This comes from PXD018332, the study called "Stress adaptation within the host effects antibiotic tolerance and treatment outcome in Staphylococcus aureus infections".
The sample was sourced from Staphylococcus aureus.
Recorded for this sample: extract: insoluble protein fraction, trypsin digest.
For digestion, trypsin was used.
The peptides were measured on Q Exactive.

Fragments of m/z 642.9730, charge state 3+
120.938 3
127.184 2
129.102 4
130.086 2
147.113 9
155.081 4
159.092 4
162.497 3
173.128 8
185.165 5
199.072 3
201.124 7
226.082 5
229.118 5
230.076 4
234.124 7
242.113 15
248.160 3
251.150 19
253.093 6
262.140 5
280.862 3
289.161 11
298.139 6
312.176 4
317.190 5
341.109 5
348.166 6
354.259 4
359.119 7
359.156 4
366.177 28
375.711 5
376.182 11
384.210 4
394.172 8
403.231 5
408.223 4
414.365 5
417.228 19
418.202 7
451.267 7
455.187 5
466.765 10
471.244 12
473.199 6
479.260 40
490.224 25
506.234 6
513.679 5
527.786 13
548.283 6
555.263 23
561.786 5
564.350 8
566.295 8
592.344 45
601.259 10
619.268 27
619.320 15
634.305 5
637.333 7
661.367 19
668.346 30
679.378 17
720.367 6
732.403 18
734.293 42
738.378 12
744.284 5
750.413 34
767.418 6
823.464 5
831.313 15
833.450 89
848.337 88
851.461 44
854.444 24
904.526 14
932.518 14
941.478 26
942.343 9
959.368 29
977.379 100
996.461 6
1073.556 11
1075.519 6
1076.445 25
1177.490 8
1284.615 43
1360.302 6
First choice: IHDLISATVENDENNDK - secure
Chemical formula: C79H127N23O33
Calculated monoisotopic mass: 1925.8967 Da
Error: +0.3 ppm
Bonds covered: 15 of 16
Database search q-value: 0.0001
From protein: UvrABC system protein B (uvrB, P67424)
Position in protein: 596-612
Organism: Staphylococcus aureus
Observed mass: 1925.897 Da
Explained peaks: 129.102 y1-H2O | 130.086 y1-NH3 | 147.113 y1 | 173.128 int(IS-CO) | 201.124 int(IS) | 229.118 int(DL) | 230.076 int(ND) | 251.150 b2 | 253.093 int(HD) | 262.140 y2 | 341.109 int(END-H2O) | 348.166 b3-H2O | 359.119 int(END) | 359.156 y3-NH3 | 366.177 b3 | 375.711 b7 2+ | 376.182 y3 | 417.228 b8-H2O 2+ | 451.267 a4 | 466.765 b9-H2O 2+ | 473.199 y4-NH3 | 479.260 b4 | 490.224 y4 | 564.350 a5 | 592.344 b5 | 601.259 y5-H2O | 619.268 y5 | 661.367 b6-H2O | 679.378 b6 | 732.403 b7-H2O | 734.293 y6 | 750.413 b7 | 823.464 a8 | 831.313 y7-NH3 | 833.450 b8-H2O | 848.337 y7 | 851.461 b8 | 932.518 b9-H2O | 959.368 y8-H2O | 977.379 y8 | 1076.445 y9 | 1177.490 y10
Likely interfering peptide: DDLSSVLHENR (2+, m/z 642.81): 289.161 y2 | 418.202 y3 | 555.263 y4 | 668.346 y5 | 767.418 y6 | 854.444 y7 | 941.478 y8 | 996.461 b9